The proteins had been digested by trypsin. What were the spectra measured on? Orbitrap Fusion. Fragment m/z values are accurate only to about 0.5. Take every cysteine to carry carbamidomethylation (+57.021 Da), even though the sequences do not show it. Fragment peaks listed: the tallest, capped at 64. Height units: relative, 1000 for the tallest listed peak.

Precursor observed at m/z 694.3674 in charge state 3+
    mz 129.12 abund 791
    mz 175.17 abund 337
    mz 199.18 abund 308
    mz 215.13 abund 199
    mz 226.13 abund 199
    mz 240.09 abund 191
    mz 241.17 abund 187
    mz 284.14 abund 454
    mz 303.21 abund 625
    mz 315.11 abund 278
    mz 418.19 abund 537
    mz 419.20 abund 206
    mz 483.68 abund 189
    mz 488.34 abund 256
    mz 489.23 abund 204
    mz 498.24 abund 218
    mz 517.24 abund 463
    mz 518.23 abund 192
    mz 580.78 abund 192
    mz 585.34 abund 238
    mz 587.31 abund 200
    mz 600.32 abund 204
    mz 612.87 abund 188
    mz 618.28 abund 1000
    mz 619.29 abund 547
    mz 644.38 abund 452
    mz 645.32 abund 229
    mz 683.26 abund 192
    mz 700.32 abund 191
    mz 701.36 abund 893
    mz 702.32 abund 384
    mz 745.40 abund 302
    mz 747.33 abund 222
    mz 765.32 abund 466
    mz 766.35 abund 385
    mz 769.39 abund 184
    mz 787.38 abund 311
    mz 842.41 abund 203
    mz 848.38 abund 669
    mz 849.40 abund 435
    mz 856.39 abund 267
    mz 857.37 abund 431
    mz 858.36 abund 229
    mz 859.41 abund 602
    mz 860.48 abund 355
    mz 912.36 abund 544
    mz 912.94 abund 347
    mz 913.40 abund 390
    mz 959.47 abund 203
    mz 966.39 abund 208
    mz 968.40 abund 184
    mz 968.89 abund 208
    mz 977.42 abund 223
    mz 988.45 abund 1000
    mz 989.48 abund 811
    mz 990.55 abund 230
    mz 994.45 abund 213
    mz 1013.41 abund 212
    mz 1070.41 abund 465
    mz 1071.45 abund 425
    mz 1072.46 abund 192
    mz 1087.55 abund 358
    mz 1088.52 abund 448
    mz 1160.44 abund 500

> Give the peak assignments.
- y1 +R, 175.17
- y4 +SLI, 488.34
- y5 +V, 587.31
- y6 +G, 644.38
- y7 +T, 745.40
- y8 +N, 859.41
- y9 +E, 988.45
- y10 +V, 1087.55
- y11++ +H, 612.87
- y15++, 856.39
- y16++ +I, 912.36
- b7, 857.37
- b8 +H, 994.45
- y8-NH3, 842.41
- b2-H2O, 240.09
- a5, 585.34
- a8, 966.39
- y17-NH3++ or y17-H2O++, 968.40
- b8-NH3 or y17++, 977.42
- y6 13C, 645.32
- b7 13C, 858.36
- y8 13C, 860.48

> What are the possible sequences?
- KEIELEDHVENTGVSLIR	confident, 99%

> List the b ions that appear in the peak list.
b7 and b8.

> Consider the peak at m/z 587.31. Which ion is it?
m/z: 587.31 | Ion: y5 | Description: the last 5 residues (VSLIR), charge 1+

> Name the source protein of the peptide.
Chaperonin GroEL 2 (groEL2, Q10WQ4), residues 57 to 74.

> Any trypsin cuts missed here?
Number missed: 1, directly after K1.